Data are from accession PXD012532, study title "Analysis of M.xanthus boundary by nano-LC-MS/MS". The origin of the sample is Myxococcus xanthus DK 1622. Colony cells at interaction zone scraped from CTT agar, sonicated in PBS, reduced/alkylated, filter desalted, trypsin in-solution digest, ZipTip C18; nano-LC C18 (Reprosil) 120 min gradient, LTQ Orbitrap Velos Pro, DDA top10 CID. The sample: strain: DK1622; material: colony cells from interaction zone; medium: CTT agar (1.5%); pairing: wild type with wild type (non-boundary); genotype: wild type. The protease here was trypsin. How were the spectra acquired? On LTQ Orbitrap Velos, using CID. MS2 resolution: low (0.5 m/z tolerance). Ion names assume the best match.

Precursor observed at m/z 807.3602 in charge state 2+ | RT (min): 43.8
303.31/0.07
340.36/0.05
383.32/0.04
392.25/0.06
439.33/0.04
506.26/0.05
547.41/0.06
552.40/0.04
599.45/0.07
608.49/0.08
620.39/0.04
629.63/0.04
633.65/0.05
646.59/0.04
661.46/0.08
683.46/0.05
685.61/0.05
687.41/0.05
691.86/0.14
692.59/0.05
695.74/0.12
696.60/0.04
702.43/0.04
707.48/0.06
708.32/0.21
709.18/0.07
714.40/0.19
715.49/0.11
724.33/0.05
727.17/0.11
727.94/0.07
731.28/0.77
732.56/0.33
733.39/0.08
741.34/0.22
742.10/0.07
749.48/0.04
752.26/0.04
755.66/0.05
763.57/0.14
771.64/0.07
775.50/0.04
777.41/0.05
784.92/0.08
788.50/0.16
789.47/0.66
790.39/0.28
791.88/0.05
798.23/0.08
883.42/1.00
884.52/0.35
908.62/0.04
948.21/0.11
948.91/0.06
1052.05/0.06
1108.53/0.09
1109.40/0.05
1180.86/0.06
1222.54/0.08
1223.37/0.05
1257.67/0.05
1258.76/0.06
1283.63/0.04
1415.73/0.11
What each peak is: {"392.25": "y3", "506.26": "y4", "608.49": "b7", "691.86": "b14²⁺", "707.48": "y14²⁺", "714.40": "y6-NH3", "715.49": "y6-NH3+i", "731.28": "y6", "732.56": "b15-H2O²⁺", "741.34": "b15²⁺", "752.26": "b9", "798.23": "precursor-H2O²⁺", "883.42": "b10", "884.52": "b10+i", "1108.53": "b12", "1109.40": "b12+i", "1222.54": "b13", "1223.37": "b13+i", "1257.67": "y12"}
Proposed peptide: VTGVGGHSGMPQNC[Carbamidomethyl]VN (confidence 99%)
Molecular formula: C64H104N22O23S2
Calculated monoisotopic mass: 1612.7086 Da
Matched intensity: 50%
Cleavages seen: 9 of 15
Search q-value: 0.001
Measured neutral mass: 1612.706 Da
Residues the ladder does not order: V1-T2, G3-V4, G5-H7, S8-G9, P11-Q12